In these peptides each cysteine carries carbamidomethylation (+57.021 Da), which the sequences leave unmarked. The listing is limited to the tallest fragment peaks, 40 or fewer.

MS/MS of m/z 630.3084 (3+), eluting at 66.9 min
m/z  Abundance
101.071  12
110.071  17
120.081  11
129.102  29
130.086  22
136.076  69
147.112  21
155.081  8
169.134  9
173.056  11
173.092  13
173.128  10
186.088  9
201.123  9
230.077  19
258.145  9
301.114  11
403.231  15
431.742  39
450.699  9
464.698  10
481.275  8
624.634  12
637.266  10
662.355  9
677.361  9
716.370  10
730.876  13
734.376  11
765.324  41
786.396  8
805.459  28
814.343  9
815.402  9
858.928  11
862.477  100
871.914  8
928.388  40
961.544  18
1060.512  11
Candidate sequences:
1. DGGAQHAQYVGPYRLEK - 90%
Mods: none
Elemental formula: C83H125N25O26
Mass error: -10.3 ppm
Explained intensity: 80%
Bond coverage: 10 of 16
Protein's organism: Homo sapiens
Precursor neutral mass: 1887.903 Da
Order not fixed by the main ion series: D1-G2, Q5-H6, P12-E16
Peak annotations:
  862.48 y7
  136.08 immonium Y
  765.32 b8
  928.39 b9
  431.74 y7++
  129.10 y1-H2O
  805.46 y6
  130.09 y1-NH3
  147.11 y1
  230.08 b3
  961.54 y8
  110.07 immonium H
  403.23 y6++
  624.63 precursor-NH3+++
  101.07 immonium Q
  173.06 b2
  301.11 b4
  464.70 b9++
  637.27 b7
  186.09 int GGA
  662.36 y11++
  258.15 y2-H2O
  155.08 int GP
  786.40 y13-NH3++
  481.28 y8++
  871.91 b16++

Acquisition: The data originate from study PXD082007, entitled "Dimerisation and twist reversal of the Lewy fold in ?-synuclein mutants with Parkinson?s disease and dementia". The sample analysed here came from Homo sapiens. Proteolysis was carried out with trypsin. Dissociation method: HCD.